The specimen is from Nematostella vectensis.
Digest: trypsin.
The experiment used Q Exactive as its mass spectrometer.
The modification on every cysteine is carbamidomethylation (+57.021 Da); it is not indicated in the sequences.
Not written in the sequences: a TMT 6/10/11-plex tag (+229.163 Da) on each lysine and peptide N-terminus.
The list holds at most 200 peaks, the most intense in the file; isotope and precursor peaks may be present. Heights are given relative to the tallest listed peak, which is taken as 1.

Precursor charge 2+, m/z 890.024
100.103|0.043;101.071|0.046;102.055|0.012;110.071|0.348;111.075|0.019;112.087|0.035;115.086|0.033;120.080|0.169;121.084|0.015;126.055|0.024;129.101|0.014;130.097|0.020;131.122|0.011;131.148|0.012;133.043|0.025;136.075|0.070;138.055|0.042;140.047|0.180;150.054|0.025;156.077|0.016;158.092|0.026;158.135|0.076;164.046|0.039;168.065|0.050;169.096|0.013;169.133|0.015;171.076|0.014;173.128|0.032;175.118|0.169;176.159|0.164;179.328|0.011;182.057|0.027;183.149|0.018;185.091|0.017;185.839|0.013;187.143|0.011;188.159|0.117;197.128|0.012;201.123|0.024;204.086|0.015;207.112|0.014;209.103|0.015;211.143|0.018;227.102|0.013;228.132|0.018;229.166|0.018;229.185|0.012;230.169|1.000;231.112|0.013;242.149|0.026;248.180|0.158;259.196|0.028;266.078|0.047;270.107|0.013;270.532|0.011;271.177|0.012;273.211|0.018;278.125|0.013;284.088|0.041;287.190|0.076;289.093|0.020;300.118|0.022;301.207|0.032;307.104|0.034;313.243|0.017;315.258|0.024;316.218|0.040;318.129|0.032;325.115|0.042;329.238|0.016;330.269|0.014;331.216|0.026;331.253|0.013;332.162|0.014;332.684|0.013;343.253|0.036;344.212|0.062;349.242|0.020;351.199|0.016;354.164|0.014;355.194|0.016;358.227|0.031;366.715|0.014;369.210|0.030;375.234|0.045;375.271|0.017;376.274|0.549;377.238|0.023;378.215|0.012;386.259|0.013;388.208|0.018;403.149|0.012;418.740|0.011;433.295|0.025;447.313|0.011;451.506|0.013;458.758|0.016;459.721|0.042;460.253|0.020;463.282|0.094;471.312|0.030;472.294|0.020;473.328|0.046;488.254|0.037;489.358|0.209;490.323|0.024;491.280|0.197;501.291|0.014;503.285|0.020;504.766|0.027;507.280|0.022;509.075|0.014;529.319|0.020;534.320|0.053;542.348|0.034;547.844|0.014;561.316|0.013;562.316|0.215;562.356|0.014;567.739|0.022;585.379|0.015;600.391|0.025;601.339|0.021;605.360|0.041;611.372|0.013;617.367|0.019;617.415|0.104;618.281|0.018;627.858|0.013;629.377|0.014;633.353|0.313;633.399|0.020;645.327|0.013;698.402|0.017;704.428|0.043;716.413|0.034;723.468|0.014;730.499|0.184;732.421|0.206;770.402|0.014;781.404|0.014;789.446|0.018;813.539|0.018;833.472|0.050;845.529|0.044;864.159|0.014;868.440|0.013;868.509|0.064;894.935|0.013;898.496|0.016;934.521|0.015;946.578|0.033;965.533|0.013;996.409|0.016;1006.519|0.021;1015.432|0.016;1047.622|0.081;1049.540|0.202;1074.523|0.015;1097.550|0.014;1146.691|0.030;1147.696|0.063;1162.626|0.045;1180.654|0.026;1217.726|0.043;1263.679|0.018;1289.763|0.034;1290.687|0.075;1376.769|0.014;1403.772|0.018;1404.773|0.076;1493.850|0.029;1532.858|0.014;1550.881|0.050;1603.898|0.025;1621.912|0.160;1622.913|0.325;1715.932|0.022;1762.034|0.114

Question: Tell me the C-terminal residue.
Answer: Lysine, i.e. K.

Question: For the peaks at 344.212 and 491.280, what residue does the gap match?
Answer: For a gap of 147.068, the match is phenylalanine (F), with residue mass 147.068.

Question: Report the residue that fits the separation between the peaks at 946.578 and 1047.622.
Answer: The distance between the peaks is 101.044, which fits the residue mass of threonine (T), 101.048.

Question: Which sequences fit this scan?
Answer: GGFAAVTTDLQIK, very strong

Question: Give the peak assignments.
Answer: 101.071 = immonium Q, 120.080 = immonium F, 121.084 = immonium F isotope, 131.148 = reporter ion, 230.169 = whole tag, 242.149 = internal-AAV, 259.196 = a(1), 287.190 = b(1), 300.118 = internal-TTD-H2O, 316.218 = a(2), 318.129 = internal-TTD, 344.212 = b(2), 376.274 = y(1), 463.282 = a(3), 489.358 = y(2), 491.280 = b(3), 534.320 = a(4), 562.316 = b(4), 600.391 = y(3)-NH3, 605.360 = a(5), 617.415 = y(3), 633.353 = b(5), 704.428 = a(6), 730.499 = y(4), 732.421 = b(6), 833.472 = b(7), 845.529 = y(5), 934.521 = b(8), 946.578 = y(6), 1047.622 = y(7), 1049.540 = b(9), 1146.691 = y(8), 1162.626 = b(10), 1217.726 = y(9), 1290.687 = b(11), 1403.772 = b(12)

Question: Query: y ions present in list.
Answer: y1, y2, y3, y4, y5, y6, y7, y8 and y9.

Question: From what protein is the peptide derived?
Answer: protein-tyrosine-phosphatase (NEMVEDRAFT_v1g205787, A7S2I3), residues 707 to 719.

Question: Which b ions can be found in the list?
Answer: b1, b2, b3, b4, b5, b6, b7, b8, b9, b10, b11 and b12.

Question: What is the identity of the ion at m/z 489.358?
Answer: For m/z 489.358, the assignment is y(2): the last 2 residues (IK), charge 1+.